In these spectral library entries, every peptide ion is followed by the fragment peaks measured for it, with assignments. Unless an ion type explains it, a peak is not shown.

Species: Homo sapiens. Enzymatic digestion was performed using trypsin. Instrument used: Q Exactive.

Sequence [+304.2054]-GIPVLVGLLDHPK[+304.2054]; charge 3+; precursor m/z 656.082
110.072 100 immonium H
274.688 8 y2++
305.209 23 cleaved tag
310.212 9 int. IPV
362.231 31 b1
447.321 13 a2
451.315 57 y1
475.316 40 b2
548.368 68 y2
671.440 18 b4
685.427 7 y3
784.523 13 b5
940.616 6 b7
P(correct): 99%

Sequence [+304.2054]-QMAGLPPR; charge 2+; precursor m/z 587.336
112.088 18 immonium R-NH3
158.092 16 y1-NH3
175.119 76 y1
255.145 38 y2-NH3
272.171 12 y2
352.198 100 y3-NH3
369.224 61 y3
405.274 13 a1
433.267 64 b1
539.330 22 y5
564.312 18 b2
610.370 43 y6
635.348 16 b3
692.367 58 b4
741.407 49 y7
777.460 17 a5
805.450 24 b5
P(correct): 99%

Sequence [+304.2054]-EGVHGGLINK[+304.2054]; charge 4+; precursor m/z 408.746
110.072 58 immonium H
129.102 5 int. GV-CO
157.097 4 int. GV
195.088 6 int. HG
228.134 3 int. IN
252.109 8 int. HGG
305.208 14 cleaved tag
364.204 38 b4++
392.715 45 b5++
412.219 4 b6-H2O++
416.261 4 y5-NH3++
421.225 100 b6++
434.252 8 b1
451.315 44 y1
477.767 17 b7++
491.273 20 b2
548.333 3 y2-NH3
562.346 16 a3
565.356 7 y2
590.341 40 b3
P(correct): 99%

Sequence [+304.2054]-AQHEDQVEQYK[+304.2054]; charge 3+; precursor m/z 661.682
101.071 12 immonium Q
110.072 100 immonium H
136.076 15 immonium Y
244.093 8 int. DQ
305.209 23 cleaved tag
321.185 29 b3++
376.246 41 b1
382.135 8 int. HED
385.707 35 b4++
434.210 7 b5-H2O++
443.221 86 b5++
451.315 45 y1
476.310 11 a2
498.245 7 b6-H2O++
498.739 8 b6-NH3++
504.305 72 b2
507.250 66 b6++
556.782 9 b7++
613.371 10 a3
614.378 25 y2
641.364 17 b3
725.412 11 y3-NH3
742.436 7 y3
871.482 10 y4
885.435 14 b5
1013.494 7 b6
P(correct): 99%

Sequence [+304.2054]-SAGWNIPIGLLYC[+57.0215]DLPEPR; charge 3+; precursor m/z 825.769
102.055 19 immonium E
136.076 27 immonium Y
159.092 30 immonium W
175.119 32 y1
255.145 17 y2-NH3
268.165 55 int. PIG
272.171 80 y2
305.208 23 cleaved tag
340.187 22 int. LPE
381.249 19 int. IPIG
392.241 15 b1
463.279 13 b2
498.267 40 y4
520.299 33 b3
611.351 56 y5
706.377 17 b4
820.421 100 b5
886.403 18 y7
905.511 14 a6
933.503 60 b6
1049.467 31 y8
1162.546 12 y9
P(correct): 99%

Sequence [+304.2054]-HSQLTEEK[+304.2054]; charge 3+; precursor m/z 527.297
101.071 26 immonium Q
102.055 13 immonium E
110.072 100 immonium H
221.638 65 b1++
256.148 29 b2-H2O++
265.153 26 b2++
305.208 75 cleaved tag
320.178 73 b3-H2O++
329.183 65 b3++
414.275 25 a1
427.246 15 b5-H2O++
442.268 46 b1
451.315 91 y1
511.290 25 b2-H2O
562.347 22 y2-H2O
580.359 40 y2
657.358 21 b3
691.387 14 y3-H2O
709.402 28 y3
810.447 29 y4
P(correct): 99%